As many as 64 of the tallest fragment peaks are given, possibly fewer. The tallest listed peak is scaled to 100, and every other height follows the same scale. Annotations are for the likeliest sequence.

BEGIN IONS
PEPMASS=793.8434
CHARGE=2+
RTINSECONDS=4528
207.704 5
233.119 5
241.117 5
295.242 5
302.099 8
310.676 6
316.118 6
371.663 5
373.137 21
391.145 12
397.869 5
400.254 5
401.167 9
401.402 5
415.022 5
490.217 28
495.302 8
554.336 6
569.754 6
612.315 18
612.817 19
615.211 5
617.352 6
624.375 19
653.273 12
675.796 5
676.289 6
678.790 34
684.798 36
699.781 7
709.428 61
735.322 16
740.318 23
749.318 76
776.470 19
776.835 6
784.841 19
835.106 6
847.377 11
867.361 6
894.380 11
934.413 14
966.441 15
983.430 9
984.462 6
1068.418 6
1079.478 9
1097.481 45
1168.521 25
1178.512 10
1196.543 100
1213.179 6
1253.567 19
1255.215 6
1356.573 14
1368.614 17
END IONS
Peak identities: 391.145 = y4, 490.217 = y5, 653.273 = y6, 740.318 = y7, 983.430 = y9, 1168.521 = y11, 1356.573 = y13, 678.790 = y13^2+, 847.377 = b8, 934.413 = b9, 1097.481 = b10, 1196.543 = b11, 1253.567 = b12, 1368.614 = b13, 684.798 = b13^2+, 749.318 = b14^2+, 316.118 = y3-H2O, 373.137 = y4-H2O, 401.167 = b4-H2O, 1079.478 = b10-H2O, 675.796 = b13-H2O^2+, 676.289 = b13-NH3^2+, 784.841 = parent-H2O^2+, 302.099 = int(GDE)
Potential peptides:
#1 MVGMGQKDSYVGDEA | 99%
Formula: C65H103N17O25S2
Monoisotopic mass: 1585.6752 Da
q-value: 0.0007
Neutral mass: 1585.672 Da
Order taken from the database: M1-V2, G3-M4, G5-Q6, K7-D8

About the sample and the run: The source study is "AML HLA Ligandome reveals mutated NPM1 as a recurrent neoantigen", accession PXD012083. The sample comes from Homo sapiens. Sample details: material: peripheral blood mononuclear cells; clinical group: acute myeloid leukemia; extract: HLA-bound peptides (immunoprecipitation). Take into account that no protease digestion was applied to these peptides. Peptide fragmentation: CID.